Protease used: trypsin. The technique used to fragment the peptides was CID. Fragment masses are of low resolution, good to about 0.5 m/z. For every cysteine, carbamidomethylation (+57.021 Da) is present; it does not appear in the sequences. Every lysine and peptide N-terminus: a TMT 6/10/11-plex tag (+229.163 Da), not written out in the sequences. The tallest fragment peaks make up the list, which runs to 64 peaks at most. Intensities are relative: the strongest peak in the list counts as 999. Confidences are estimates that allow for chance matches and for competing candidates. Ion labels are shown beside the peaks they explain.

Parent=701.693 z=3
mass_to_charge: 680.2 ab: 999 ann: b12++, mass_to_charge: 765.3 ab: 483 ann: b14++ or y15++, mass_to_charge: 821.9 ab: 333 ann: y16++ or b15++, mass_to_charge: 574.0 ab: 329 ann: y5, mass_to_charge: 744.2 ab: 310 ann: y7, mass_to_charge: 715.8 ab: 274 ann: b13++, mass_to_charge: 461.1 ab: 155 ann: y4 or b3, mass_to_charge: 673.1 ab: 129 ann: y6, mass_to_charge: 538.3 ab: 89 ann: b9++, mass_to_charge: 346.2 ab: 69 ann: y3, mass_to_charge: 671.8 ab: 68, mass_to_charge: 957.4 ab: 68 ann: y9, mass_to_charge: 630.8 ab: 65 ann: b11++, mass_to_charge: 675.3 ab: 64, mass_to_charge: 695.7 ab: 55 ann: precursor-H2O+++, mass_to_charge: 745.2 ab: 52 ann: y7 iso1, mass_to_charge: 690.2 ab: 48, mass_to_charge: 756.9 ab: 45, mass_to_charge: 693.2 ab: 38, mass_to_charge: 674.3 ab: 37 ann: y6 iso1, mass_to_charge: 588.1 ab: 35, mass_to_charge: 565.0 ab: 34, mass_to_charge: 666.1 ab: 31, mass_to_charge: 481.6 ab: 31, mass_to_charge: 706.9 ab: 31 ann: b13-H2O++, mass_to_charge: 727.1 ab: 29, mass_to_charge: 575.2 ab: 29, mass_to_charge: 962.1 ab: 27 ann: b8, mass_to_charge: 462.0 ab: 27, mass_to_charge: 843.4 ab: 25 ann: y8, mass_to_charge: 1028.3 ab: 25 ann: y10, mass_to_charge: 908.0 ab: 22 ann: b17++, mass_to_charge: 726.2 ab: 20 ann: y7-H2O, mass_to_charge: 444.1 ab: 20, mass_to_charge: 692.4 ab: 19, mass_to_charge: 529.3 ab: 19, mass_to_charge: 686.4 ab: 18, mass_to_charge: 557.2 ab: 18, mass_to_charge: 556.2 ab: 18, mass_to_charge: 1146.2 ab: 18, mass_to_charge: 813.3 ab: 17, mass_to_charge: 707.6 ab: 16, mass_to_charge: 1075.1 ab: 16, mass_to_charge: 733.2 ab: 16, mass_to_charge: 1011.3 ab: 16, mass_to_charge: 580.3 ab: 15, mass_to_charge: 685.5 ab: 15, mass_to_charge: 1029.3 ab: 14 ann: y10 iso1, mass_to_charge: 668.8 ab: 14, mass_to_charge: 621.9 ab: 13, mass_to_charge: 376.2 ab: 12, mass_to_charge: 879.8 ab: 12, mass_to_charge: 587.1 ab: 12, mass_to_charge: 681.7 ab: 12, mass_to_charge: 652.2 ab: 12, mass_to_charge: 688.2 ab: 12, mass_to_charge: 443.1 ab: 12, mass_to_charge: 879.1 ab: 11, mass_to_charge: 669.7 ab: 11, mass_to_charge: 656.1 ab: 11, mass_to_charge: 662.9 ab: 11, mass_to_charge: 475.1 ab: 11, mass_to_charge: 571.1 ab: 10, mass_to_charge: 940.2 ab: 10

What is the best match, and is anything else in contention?
- SSGNSANDLANVAVIDGNR [firm, 99%]

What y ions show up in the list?
y3, y5, y6, y7, y8, y9 and y10.

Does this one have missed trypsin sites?
No site was missed.

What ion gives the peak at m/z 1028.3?
m/z 1028.3, ion y10, the last 10 residues (ANVAVIDGNR), charge 1+.